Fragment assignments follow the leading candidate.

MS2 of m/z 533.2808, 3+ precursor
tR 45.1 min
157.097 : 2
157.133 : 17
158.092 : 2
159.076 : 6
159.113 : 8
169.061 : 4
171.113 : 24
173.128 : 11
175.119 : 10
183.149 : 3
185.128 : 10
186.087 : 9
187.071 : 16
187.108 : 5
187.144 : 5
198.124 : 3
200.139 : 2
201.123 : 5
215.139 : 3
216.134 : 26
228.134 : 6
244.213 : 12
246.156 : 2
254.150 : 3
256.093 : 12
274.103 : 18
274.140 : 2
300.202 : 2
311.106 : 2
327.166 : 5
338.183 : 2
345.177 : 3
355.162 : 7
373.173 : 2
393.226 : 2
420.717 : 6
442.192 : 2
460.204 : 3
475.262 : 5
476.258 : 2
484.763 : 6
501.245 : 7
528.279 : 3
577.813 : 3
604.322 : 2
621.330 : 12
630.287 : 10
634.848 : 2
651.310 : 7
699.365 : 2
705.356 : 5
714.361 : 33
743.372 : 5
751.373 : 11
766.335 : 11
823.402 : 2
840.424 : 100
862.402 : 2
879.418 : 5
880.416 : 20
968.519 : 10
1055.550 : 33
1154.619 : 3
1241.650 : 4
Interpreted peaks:
175.12 → y1 +R
338.18 → y2 +Y
501.25 → y3 +Y
630.29 → y4 +E
743.37 → y5 +I
840.42 → y6 +P
420.72 → y6++
968.52 → y7 +K
484.76 → y7++
1055.55 → y8 +S
528.28 → y8++
1154.62 → y9 +V
577.81 → y9++
1241.65 → y10 +S
621.33 → y10++
714.36 → y12++ +GE
171.11 → b2 +AV
228.13 → b3 +G
158.09 → y1-NH3
823.40 → y6-NH3
705.36 → y12-H2O++
476.26 → b10-NH3++
200.14 → a3
157.10 → int VG
159.08 → int GE-CO
159.11 → int SV-CO
169.06 → int GE-H2O
187.07 → int GE
187.11 → int SV
198.12 → int SK-H2O
216.13 → int SK
256.09 → int GES-H2O
274.10 → int GES
274.14 → int SVS
373.17 → int VGES
Ranked matches:
#1 AVGESVSKPIEYYR [0.99]
Mods: none | Molecular formula: C72H112N18O23 | Calculated monoisotopic mass: 1596.8148 Da | Precursor error: +3.6 ppm | Explained intensity: 69% | Bonds covered: 12 of 13 | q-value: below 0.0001 | Protein's organism: Entamoeba histolytica | Measured neutral mass: 1596.821 Da

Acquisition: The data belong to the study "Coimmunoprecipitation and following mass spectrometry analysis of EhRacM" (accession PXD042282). In terms of species, the sample is from Entamoeba histolytica HM-1:IMSS. Sample conditions: strain: HM-1:IMSS; material: trophozoites; genotype: HA-EhRacM overexpression; treatment: DSP crosslinking; medium: BIS medium; extract: anti-HA co-immunoprecipitation eluate. Digestion enzyme: trypsin. Which instrument? Orbitrap Fusion Lumos.